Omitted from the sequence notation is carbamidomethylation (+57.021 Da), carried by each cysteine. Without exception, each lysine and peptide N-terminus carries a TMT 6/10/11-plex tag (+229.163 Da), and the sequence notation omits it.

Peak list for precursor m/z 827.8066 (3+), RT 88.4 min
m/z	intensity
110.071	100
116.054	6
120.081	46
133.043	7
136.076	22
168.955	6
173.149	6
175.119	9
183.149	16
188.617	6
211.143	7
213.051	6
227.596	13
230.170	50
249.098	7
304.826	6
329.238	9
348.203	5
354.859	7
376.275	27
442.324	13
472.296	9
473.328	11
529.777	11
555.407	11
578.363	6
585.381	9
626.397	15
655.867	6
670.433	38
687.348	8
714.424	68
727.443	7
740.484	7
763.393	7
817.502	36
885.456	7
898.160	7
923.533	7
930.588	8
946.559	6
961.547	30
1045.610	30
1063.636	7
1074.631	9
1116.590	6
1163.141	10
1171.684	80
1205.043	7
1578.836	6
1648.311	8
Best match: VLLDFLDQHPISFTPLIQR (high, 99%)
PTMs: only the fixed ones | Explained intensity: 62% | Bond coverage: 13 of 18 | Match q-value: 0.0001 | Protein match: Importin-11 (Ipo11, Q8K2V6) | Organism: Mus musculus | Precursor neutral mass: 2480.398 Da | Residues the ladder does not order: Q8-H9, S12-F13, P15-Q18
Annotation:
mz,ion
175.119,y1
626.397,y5
727.443,y6
961.547,y8
1074.631,y9
1171.684,y10
329.238,b1
442.324,b2
555.407,b3
670.433,b4
817.502,b5
930.588,b6
1045.610,b7
655.867,b9 2+
183.149,int. PI-CO
211.143,int. PI
348.203,int. HPI
110.071,H immonium
120.081,F immonium
230.170,cleaved tag

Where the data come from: Derived from Mus musculus. Sample details: strain: C57BL/6N; sex: male and female mixed in TMT set. The protease here was trypsin. The spectra come from Orbitrap Exploris 240, and fragmentation was by HCD.